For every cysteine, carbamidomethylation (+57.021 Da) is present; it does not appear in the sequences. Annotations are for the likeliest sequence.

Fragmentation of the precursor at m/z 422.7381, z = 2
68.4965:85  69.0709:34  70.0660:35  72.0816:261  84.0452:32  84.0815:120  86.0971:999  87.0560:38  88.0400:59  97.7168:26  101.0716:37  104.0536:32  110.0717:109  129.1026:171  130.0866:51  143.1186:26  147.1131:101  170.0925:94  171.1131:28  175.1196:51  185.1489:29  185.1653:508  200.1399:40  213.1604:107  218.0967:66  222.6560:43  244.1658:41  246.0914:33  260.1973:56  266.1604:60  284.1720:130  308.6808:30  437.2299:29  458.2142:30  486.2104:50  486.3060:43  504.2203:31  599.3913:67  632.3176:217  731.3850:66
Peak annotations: y1 +K at 147.1131 | y2 +H at 284.1720 | y5 +ANY at 632.3176 | y6 +V at 731.3850 | b2 +IV at 213.1604 | y1-H2O at 129.1026 | y1-NH3 at 130.0866 | y2-H2O at 266.1604 | a2 at 185.1653 | int. VA-CO at 143.1186 | int. VA at 171.1131 | int. ANYH at 486.2104 | V immonium at 72.0816 | K-NH3 immonium at 84.0815 | L/I immonium at 86.0971 | N immonium at 87.0560 | H immonium at 110.0717
Putative peptide: IVANYHK
Match confidence: 99%
Could also be: none
Modified residues: none | Elemental formula: C39H61N11O10 | Error: +1.6 ppm | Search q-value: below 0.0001 | Precursor neutral mass: 843.462 Da | Residues whose order the peaks leave open: A3-Y5

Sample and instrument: The sample under study is from Staphylococcus aureus. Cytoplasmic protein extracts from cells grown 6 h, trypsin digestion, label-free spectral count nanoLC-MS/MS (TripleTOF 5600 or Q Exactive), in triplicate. The sample: material: cytoplasmic proteins; method: label-free nanoLC-MS/MS. Enzyme used for proteolysis: trypsin.